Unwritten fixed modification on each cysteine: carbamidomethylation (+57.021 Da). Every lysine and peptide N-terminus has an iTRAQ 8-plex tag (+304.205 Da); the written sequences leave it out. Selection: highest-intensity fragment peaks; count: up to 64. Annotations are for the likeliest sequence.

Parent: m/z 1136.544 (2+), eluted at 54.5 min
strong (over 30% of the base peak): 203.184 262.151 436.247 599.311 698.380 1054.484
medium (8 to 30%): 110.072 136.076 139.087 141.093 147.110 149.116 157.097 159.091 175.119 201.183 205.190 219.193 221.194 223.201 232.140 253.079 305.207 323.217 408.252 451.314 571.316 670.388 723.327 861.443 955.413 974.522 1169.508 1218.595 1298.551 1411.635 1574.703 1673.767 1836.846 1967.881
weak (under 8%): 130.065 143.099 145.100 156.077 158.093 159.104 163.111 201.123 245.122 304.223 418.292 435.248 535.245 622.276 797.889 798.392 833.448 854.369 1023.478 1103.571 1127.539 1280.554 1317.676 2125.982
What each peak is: y1 +R 175.119, y2 +S 262.151, y5 +GSE 535.245, y6 +S 622.276, y7 +T 723.327, y8 +M 854.369, y9 +T 955.413, y10 +V 1054.484, y11 +D 1169.508, y12 +E 1298.551, y13 +I 1411.635, b4 861.443, b5 +I 974.522, b6 +E 1103.571, b7 +D 1218.595, b8 +V 1317.676, y1-NH3 158.093, y2-NH3 245.122, y12-H2O 1280.554, a4 833.448, prec-H2O++ 1127.539, Y immonium 136.076
Possible peptides: {"M[+15.9949]YVFIEDVTMTSGSESR": "99%"}
Formula: C90[13C]7H154N23[15N]O34S2
Cleavages seen: 11 of 16
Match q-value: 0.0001
Source protein: CTLU (A0A6B9D0F3)
Protein positions: 129-145
Precursor neutral mass: 2271.073 Da
Termini: one end was not made by the enzyme
Residues whose order the peaks leave open: M1-F4, G13-E15

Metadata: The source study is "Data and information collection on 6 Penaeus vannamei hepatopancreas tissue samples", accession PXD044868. Sample source (organism): Penaeus vannamei. Conditions of this sample: material: hepatopancreas; treatment: white spot syndrome virus infection; time: 12 h post infection. The proteins had been digested by trypsin. Mass spectrometer: Q Exactive HF.